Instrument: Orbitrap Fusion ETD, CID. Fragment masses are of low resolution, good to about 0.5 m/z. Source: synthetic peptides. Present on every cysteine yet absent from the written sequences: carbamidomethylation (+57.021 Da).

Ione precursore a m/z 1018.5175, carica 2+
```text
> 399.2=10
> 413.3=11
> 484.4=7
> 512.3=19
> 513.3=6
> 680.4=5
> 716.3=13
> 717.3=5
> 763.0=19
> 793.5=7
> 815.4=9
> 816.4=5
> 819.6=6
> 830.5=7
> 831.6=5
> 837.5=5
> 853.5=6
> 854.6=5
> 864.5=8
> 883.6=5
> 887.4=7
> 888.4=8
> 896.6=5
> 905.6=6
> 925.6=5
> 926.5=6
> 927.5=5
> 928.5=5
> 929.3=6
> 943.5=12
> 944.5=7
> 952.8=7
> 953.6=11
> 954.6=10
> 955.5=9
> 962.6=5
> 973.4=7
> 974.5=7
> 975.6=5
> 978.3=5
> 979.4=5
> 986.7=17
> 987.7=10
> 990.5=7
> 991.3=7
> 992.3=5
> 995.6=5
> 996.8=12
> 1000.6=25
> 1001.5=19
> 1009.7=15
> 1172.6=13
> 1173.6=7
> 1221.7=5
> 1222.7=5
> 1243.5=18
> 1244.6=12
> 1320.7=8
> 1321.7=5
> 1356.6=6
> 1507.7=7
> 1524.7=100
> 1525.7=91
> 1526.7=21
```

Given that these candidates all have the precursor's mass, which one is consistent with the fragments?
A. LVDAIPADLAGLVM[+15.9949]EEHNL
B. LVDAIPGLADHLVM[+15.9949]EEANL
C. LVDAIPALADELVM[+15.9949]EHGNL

Candidate C. How many b and y ions match? 12 for A, 7 for B and 19 for C.

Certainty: almost certain
Fragment ions: y6 716.3; y7 815.4; y8 928.5; y10 1172.6; y11 1243.5; y12 1356.6; y14 1524.7; y14 2+ 763.0; b4 399.2; b5 512.3; b7 680.4; b8 793.5; b9 864.5; b10 979.4; b12 1221.7; b13 1320.7; y14-NH3 1507.7; a5 484.4; precursor-H2O 2+ 1009.7; b5 13C 513.3; y6 13C 717.3; y7 13C 816.4; y10 13C 1173.6; b12 13C 1222.7; y11 13C 1244.6; b13 13C 1321.7; y14 13C 1525.7